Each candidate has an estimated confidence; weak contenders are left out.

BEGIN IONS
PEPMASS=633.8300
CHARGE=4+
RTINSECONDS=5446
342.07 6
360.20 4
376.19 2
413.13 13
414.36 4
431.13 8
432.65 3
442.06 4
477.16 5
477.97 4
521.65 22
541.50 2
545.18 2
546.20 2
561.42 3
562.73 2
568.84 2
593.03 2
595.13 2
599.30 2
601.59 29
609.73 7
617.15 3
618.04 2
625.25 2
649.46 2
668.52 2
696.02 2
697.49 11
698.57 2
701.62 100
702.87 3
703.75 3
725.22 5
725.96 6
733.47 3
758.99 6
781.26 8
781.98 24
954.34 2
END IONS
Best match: [Acetyl]-SETAPAETAAPAPVEK[TMT6plex]S[Phospho]PAK[TMT6plex] (good)
Calculated monoisotopic mass: 2531.2926 Da
Intensity explained: 58%
Bonds covered: 5 of 19
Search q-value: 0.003
Precursor neutral mass: 2531.291 Da
Peak identities:
697.49	y8²⁺
781.26	y10²⁺
521.65	y10³⁺
701.62	y16³⁺
725.22	y17³⁺
360.20	b3
431.13	b4
668.52	b14²⁺
342.07	b3-H2O
413.13	b4-H2O
561.42	b12-H2O²⁺

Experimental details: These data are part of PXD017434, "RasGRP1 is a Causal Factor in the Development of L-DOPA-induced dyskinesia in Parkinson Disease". Origin (species): Mus musculus. Striatum lysed in RIPA, acetone precipitated, reduced/alkylated, trypsin digested, TMT labelled and pooled; phosphopeptides enriched with Fe-NTA; nanoLC on PepMap C18 (240 min gradient), Orbitrap Fusion SPS-MS3. Sample conditions: material: striatum; treatment: L-DOPA; extract: phosphopeptide enrichment (Fe-NTA). Digestion was done with trypsin. Data were collected with CID fragmentation on Orbitrap Fusion. The fragment scans are low resolution (about ±0.5 m/z).